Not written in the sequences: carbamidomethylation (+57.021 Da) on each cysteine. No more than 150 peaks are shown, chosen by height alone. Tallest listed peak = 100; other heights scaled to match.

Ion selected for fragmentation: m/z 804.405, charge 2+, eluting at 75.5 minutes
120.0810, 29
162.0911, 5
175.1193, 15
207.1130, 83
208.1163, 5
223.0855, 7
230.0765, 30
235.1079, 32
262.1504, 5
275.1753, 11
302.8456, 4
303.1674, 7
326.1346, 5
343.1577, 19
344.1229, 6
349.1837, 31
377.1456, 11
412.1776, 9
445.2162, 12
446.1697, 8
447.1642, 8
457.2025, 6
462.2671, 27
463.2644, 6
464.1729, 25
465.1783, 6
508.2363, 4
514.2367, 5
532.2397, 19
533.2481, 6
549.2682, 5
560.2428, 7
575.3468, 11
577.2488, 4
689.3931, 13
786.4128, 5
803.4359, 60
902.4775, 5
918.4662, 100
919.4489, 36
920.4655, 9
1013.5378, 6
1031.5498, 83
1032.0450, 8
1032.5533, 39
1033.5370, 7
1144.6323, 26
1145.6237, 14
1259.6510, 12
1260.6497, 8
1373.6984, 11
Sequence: SFNDLIDNNILSSR (possible) or SFNDLIDNNIISSR (possible)
Neutral mass: 1606.795 Da
Ion assignments, taking the likeliest candidate:
  120.0810 imm F
  175.1193 y1
  207.1130 a2
  208.1163 a2 iso1
  230.0765 internal ND
  235.1079 b2
  262.1504 y2
  344.1229 internal DNN
  349.1837 y3
  377.1456 internal FND
  446.1697 b4-H2O
  457.2025 internal IDNN
  462.2671 y4
  464.1729 b4
  465.1783 b4 iso1
  575.3468 y5
  689.3931 y6
  786.4128 y7-NH3
  918.4662 y8
  1013.5378 y9-H2O
  1031.5498 y9
  1032.5533 y9 iso1
  1144.6323 y10
  1373.6984 y12

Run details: Organisms in this study: Streptococcus pneumoniae TIGR4 and Streptococcus pneumoniae D39. The sample: strain: TIGR4; genotype: wild type; material: cell lysate; extract: size-exclusion fractions 4-5, >10 kDa, SDS-PAGE band. enzyme=trypsin. Measurements were performed with Q Exactive HF as the instrument.